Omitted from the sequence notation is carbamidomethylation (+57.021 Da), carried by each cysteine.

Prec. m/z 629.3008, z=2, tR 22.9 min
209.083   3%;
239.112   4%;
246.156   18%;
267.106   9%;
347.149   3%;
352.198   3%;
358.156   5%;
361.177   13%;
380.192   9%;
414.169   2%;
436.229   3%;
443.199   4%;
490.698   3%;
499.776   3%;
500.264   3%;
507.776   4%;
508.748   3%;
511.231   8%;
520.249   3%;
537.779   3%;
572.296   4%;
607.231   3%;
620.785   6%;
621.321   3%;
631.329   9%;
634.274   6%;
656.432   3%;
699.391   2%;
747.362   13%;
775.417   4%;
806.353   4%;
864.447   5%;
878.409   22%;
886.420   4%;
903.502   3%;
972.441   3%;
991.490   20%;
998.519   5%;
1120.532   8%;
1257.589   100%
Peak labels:
p: 1257.59
y8: 878.41
y9: 991.49
y2: 246.16
y7: 747.36
y3: 361.18
b2: 267.11
b3: 380.19
b4: 511.23
y10: 1120.53
y6: 634.27
p-NH3++: 620.79
a2: 239.11
a3: 352.20
Call: HEIMISADDAR
Probability: 0.99
Chemical formula: C51H84N16O19S; Monoisotopic mass: 1256.5819 Da; Mass error: +4.1 ppm; Cleavages seen: 7 of 10; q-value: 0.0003; Protein: UDP-N-acetylglucosamine 4,6-dehydratase (CCNA_00233, A0A0H3C4S3); Position in protein: 274-284; Organism: Caulobacter vibrioides; Cleavage: one end was not made by the enzyme; Residues the ladder does not order: S6-D8, A10-R11

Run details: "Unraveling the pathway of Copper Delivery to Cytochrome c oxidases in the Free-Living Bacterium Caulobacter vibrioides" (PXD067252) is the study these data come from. Sample origin: Caulobacter vibrioides NA1000. The sample: strain: NA1000; material: whole cells. Proteins were cut into peptides with trypsin. The data come from timsTOF Pro.